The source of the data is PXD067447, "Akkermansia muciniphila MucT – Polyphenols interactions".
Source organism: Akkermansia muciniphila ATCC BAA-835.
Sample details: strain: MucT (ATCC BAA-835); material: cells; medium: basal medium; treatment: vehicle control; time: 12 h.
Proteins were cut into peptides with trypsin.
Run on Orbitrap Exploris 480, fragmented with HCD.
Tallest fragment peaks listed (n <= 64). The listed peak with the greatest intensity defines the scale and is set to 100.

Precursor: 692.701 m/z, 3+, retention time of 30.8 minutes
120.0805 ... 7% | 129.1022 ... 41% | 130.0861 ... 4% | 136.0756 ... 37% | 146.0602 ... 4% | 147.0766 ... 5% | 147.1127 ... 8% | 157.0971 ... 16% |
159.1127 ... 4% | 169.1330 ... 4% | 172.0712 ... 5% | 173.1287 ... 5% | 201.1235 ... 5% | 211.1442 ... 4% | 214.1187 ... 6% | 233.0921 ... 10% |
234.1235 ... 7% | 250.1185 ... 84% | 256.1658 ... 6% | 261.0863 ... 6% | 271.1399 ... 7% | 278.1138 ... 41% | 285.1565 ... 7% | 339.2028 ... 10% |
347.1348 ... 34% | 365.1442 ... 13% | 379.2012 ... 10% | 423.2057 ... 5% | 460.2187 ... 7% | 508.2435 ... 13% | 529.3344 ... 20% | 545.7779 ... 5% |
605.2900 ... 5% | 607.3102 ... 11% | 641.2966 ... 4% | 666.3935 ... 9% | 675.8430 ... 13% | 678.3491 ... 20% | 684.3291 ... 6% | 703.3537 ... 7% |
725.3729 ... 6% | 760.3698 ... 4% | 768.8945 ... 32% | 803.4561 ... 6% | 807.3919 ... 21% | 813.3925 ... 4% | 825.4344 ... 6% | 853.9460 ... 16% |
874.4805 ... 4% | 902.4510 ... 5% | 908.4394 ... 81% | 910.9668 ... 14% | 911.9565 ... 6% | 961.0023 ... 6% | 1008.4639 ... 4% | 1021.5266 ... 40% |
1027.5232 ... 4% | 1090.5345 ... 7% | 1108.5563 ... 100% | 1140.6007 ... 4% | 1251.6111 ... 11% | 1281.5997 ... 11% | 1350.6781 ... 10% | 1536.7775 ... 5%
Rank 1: GVVNGISVVDDFAHHPTAIK
Probability correct: 99%
Formula: C93H146N26O28; Monoisotopic mass: 2075.0800 Da; Intensity explained: 27%; Backbone bonds with an ion: 13 of 19; Observed mass: 2075.081 Da; Order taken from the database: G1-V2, D10-F12, P16-I19
Labelled peaks:
- 147.1127: y1
- 529.3344: y5
- 666.3935: y6
- 803.4561: y7
- 874.4805: y8
- 1251.6111: y11
- 1350.6781: y12
- 675.8430: y12++
- 725.3729: y13++
- 1536.7775: y14
- 768.8945: y14++
- 825.4344: y15++
- 853.9460: y16++
- 910.9668: y17++
- 157.0971: b2
- 256.1658: b3
- 130.0861: y1-NH3
- 902.4510: y17-NH3++
- 129.1022: a2
- 271.1399: int VNG
- 285.1565: int NGI
- 120.0805: imm F
Looks chimeric with: NYSITEAVETMK [z=2] - b2 278.1138, b3 365.1442, y3 379.2012, y4 508.2435, y5 607.3102, y6 678.3491, y7 807.3919, y8 908.4394, y9 1021.5266, y10 1108.5563